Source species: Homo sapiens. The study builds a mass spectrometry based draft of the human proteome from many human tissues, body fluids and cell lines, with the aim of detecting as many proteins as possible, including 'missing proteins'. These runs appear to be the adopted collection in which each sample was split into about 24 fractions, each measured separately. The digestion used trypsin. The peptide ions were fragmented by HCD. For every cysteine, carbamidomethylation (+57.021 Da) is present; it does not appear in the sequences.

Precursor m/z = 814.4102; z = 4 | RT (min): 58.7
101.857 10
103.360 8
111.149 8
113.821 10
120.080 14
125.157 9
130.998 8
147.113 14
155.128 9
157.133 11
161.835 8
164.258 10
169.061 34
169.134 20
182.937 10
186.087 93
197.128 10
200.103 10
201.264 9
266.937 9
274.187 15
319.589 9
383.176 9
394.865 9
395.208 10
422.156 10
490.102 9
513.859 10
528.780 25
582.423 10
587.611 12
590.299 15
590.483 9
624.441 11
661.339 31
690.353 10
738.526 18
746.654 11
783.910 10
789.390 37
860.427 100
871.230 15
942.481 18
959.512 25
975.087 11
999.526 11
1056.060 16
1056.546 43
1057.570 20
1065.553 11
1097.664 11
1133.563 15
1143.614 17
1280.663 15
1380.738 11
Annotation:
147.113 y1 +K
590.299 y5
661.339 y6 +A
789.390 y7 +Q
395.208 y7++
860.427 y8 +A
959.512 y9 +V
1056.546 y10 +P
528.780 y10++
186.087 b2 +GQ
1133.563 b10
690.353 b12++ +FV
942.481 b16++
169.061 b2-NH3
169.134 internal PV-CO
197.128 internal PV
200.103 internal AQ
120.080 F immonium
Putative peptide: GQLSDDEKFLFVDKNFINSPVAQADWAAK isolated at M+1
Estimated probability: 90%
Molecular formula: C148H221N37O46; Explained intensity: 56%; Source protein: Myosin-11 (MYH11, P35749); Protein positions: 5-33; Protein's organism: Homo sapiens; Neutral mass: 3253.612 Da (M+1 peak)